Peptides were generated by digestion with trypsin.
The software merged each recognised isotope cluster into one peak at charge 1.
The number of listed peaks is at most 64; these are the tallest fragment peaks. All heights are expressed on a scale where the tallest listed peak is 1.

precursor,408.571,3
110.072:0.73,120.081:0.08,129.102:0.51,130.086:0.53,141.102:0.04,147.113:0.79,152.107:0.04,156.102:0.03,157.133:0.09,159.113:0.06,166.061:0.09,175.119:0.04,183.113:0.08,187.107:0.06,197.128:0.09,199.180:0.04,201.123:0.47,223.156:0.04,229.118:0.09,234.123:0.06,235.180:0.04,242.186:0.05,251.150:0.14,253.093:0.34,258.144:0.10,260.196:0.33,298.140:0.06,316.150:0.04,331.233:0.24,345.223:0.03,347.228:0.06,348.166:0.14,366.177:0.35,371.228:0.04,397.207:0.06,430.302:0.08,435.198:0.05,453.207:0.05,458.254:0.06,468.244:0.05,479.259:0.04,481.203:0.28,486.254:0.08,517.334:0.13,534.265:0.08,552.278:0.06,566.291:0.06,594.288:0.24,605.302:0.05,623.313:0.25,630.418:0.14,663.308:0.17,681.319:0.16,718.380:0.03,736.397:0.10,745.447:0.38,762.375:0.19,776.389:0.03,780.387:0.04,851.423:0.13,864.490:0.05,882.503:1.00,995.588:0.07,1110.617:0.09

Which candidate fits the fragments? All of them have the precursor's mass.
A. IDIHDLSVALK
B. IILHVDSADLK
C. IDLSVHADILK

Candidate A: IDIHDLSVALK.

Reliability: 99%
Annotation: {"y1 +K": 147.113, "y2 +L": 260.196, "y3 +A": 331.233, "y4 +V": 430.302, "y5 +S": 517.334, "y6 +L": 630.418, "y7 +D": 745.447, "y8 +H": 882.503, "y9 +I": 995.588, "y10 +D": 1110.617, "b2 +ID": 229.118, "b4 +IH": 479.259, "b5 +D": 594.288, "y1-H2O": 129.102, "y1-NH3": 130.086, "y2-H2O": 242.186, "y8-H2O": 864.490, "b7-H2O": 776.389, "a2": 201.123, "a5": 566.291, "internal SV-CO": 159.113, "internal SV": 187.107, "internal IH-CO": 223.156, "internal IH": 251.150, "internal HD": 253.093, "internal SVA": 258.144, "internal DLS-H2O": 298.140, "internal DLS": 316.150, "internal DIH": 366.177, "internal LSVA": 371.228, "internal HDLS": 453.207, "internal DIHD": 481.203, "imm(H)": 110.072}